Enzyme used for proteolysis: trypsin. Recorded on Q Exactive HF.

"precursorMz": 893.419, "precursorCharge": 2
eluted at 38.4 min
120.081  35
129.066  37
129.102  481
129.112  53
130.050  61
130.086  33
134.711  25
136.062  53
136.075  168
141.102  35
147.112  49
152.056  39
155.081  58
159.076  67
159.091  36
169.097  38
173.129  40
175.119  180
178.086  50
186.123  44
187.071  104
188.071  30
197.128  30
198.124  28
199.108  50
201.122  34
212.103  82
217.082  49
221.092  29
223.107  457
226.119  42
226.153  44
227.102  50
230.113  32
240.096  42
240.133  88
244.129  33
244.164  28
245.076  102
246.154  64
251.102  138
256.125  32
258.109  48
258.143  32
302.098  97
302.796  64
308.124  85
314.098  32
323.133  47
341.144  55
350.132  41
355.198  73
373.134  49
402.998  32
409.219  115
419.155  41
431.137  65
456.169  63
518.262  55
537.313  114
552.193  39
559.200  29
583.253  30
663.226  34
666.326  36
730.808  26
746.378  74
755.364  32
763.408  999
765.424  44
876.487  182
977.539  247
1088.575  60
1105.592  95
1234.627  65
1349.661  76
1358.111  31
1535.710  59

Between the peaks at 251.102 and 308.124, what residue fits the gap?
It works out to 57.022, which fits glycine (G) (residue mass 57.021).

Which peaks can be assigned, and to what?
175.119 -> y1+, 246.154 -> y2+, 409.219 -> y3+, 537.313 -> y4+, 763.408 -> y6+, 876.487 -> y7+, 977.539 -> y8+, 1105.592 -> y9+, 1349.661 -> y11+, 251.102 -> b2+, 308.124 -> b3+, 552.193 -> b5+, 746.378 -> y6-NH3+, 1088.575 -> y9-NH3+, 666.326 -> y11-H2O++, 419.155 -> b4-H2O+, 663.226 -> b6-H2O+, 223.107 -> a2+, 159.076 -> internal GE-CO, 187.071 -> internal GE, 199.108 -> internal PE-CO, 212.103 -> internal QT-H2O, 217.082 -> internal ED-CO, 221.092 -> internal YG, 227.102 -> internal PE, 230.113 -> internal QT, 240.096 -> internal EQ-H2O, 240.133 -> internal EK-H2O, 245.076 -> internal ED, 258.109 -> internal EQ, 258.143 -> internal EK, 302.098 -> internal GED, 350.132 -> internal YGE, 355.198 -> internal PEK, 373.134 -> internal DEQ, 431.137 -> internal GEDE, 518.262 -> internal PEKY, 129.112 -> Imm-R, 136.075 -> Imm-Y

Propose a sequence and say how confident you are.
  SYGEDEQTIPEKYAR - confident

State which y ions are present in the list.
y1, y2, y3, y4, y6, y7, y8, y9 and y11.

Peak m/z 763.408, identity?
The identity of the m/z 763.408 peak is y6+: the last 6 residues (PEKYAR), charge 1+.

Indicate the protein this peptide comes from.
Tripeptidyl-peptidase sed2 (sed2, Q70J59, Aspergillus fumigatus), residues 355 to 369; number of other genes with the same peptide: 5.